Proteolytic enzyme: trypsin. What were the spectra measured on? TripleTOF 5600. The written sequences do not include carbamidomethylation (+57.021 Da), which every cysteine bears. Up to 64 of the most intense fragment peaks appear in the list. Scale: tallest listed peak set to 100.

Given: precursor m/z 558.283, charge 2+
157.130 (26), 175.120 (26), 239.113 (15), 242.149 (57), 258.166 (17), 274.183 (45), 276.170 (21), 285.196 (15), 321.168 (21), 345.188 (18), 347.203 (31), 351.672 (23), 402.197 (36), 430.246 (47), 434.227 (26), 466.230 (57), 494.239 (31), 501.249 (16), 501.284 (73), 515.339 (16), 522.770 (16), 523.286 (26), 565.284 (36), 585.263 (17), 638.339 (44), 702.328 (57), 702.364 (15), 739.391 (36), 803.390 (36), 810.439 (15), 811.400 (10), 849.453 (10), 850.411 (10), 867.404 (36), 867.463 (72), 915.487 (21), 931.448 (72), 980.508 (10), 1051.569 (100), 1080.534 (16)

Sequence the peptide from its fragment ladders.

Charge 2+ and m/z 558.283 put the neutral mass of the precursor at 1114.551 Da.

Series: y; read from: C-terminus; start: water plus a proton (19.018):
y1 175.120: +156.102 = R
y2 276.170: +101.050 = T
y3 347.203: +71.033 = A
y4 494.239: +147.036 = M(+15.99)
y5 565.284: +71.045 = A
y6 702.328: +137.044 = H
y7 803.390: +101.062 = T
y(n) 931.448: +128.058 = a gap that could be Q, or A + G
From the last y ion to the intact peptide (MH+): 184.11 = a gap that could be A + L/I

Putting the steps together: <gap 184.11><gap 128.058>THAM[Oxidation]ATR. This is not a full sequence.

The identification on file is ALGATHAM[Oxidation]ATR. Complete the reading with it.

The gap of 184.11 is AL, calculated 184.121.
The gap of 128.058 is GA, calculated 128.059.
The whole peptide comes to 1114.555 Da, against 1114.551 measured.

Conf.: firm
Peak labels: y5-CH4SO at 501.284, y9 at 931.448, b3 at 242.149, y6 at 702.328, y9++ at 466.230, y4-CH4SO at 430.246, y6-CH4SO at 638.339, y5 at 565.284, y7 at 803.390, y7++ at 402.197, y7-CH4SO at 739.391, y3 at 347.203, y4 at 494.239, a2 at 157.130, y1 at 175.120, y9-CH4SO++ at 434.227, y6++ at 351.672, y2 at 276.170, y2-H2O at 258.166, y10++ at 522.770, int TH at 239.113